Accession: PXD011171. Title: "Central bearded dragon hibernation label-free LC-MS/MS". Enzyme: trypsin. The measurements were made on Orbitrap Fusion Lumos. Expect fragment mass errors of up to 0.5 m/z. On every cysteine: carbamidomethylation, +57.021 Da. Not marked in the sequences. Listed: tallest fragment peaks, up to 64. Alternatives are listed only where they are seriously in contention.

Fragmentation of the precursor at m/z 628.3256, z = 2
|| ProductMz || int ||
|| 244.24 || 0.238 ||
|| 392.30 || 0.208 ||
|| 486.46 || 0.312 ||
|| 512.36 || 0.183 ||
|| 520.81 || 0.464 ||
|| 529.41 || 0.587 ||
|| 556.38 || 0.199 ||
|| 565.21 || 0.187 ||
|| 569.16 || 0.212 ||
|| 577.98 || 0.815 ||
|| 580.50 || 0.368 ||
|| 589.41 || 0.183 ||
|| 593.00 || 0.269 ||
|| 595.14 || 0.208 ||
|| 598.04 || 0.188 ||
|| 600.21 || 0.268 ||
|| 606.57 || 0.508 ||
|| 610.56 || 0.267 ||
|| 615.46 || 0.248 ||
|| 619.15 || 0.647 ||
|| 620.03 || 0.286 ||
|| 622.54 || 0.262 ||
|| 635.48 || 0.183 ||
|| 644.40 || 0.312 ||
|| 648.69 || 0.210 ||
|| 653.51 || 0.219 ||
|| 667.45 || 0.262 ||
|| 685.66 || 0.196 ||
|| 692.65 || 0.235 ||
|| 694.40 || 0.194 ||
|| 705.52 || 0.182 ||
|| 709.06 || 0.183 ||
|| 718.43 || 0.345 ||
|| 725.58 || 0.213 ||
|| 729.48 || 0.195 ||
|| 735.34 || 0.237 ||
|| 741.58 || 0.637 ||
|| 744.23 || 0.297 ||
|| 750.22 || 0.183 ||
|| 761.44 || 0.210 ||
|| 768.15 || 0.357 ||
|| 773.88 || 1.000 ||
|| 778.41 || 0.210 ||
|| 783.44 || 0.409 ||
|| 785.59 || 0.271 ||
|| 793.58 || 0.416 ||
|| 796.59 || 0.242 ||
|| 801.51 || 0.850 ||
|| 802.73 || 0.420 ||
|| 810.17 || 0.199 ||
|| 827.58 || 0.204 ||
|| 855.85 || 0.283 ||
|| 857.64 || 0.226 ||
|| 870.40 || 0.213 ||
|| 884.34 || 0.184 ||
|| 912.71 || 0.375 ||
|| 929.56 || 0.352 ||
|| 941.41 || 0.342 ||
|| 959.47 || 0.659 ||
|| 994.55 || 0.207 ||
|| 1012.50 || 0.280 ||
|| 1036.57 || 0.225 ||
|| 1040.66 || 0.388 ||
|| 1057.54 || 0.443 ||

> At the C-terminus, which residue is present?
Lysine, i.e. K.

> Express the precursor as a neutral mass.
By the relation M = (m/z − 1.00728) × 2, M is 1254.637 Da.

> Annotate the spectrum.
244.24,y2 +PK
486.46,y4 +KN
615.46,y5 +E
801.51,y6 +W
929.56,y7 +Q
1057.54,y8 +Q
529.41,y8²⁺
577.98,y9²⁺ +P
1012.50,b8
994.55,b8-H2O
619.15,precursor-H2O²⁺

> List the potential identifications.
TPQQWEKNPK
Conf.: 0.99

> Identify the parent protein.
BolA-like protein 1 (BOLA1, A0A6J0TZN9), residues 114 to 123.

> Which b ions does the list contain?
b8.